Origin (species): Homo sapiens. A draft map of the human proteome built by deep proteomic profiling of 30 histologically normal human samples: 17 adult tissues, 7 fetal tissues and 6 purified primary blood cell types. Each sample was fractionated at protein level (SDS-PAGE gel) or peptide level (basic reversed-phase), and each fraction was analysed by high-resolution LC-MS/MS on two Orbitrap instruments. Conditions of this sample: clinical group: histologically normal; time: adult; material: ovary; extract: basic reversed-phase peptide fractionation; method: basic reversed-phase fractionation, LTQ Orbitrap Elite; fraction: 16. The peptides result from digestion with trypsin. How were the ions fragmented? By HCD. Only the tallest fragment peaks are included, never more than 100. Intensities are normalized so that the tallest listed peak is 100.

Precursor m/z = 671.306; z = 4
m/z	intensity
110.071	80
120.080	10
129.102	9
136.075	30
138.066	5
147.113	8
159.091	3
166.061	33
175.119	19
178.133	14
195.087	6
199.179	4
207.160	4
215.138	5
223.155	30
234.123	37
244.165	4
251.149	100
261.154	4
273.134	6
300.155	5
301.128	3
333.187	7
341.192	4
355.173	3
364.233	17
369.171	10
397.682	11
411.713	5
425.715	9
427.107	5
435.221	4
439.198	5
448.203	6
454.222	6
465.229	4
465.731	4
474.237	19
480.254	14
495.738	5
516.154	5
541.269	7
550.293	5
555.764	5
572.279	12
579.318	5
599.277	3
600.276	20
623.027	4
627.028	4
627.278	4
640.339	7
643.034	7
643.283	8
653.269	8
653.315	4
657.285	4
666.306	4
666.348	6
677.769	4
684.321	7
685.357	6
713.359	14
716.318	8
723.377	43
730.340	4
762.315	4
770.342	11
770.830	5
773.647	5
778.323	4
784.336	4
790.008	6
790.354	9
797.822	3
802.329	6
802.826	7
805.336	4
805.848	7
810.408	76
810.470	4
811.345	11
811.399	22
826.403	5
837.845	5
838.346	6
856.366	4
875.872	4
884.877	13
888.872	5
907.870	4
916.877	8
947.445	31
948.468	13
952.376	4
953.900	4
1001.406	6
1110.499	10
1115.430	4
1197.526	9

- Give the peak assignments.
  175.119 is y1 +R; 333.187 is y3 +SA; 480.254 is y4 +F; 579.318 is y5 +V; 666.348 is y6 +S; 723.377 is y7 +G; 810.408 is y8 +S; 474.237 is y9(2+) +H; 555.764 is y10(2+) +Y; 599.277 is y11(2+) +S; 716.318 is y13(2+) +SM(+15.99); 657.285 is y19(3+); 811.345 is y23(3+); 643.034 is y24(4+) +H; 251.149 is b2 +LH; 364.233 is b3 +L; 550.293 is b5 +EG; 713.359 is b6 +Y; 425.715 is b7(2+) +H; 454.222 is b8(2+) +G; 465.229 is y9-H2O(2+); 684.321 is y13-CH4SO(2+); 495.738 is b9-H2O(2+); 223.155 is a2; 195.087 is internal HG; 273.134 is internal YH-CO; 300.155 is internal LEG; 301.128 is internal YH; 110.071 is immonium H; 120.080 is immonium F; 136.075 is immonium Y; 465.731 is y9-H2O(2+) isotope; 643.283 is y24(4+) isotope

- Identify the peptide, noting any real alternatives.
  LHLEGYHGTAGDSM(+15.99)SYHSGSVFSAR
Match confidence: 0.99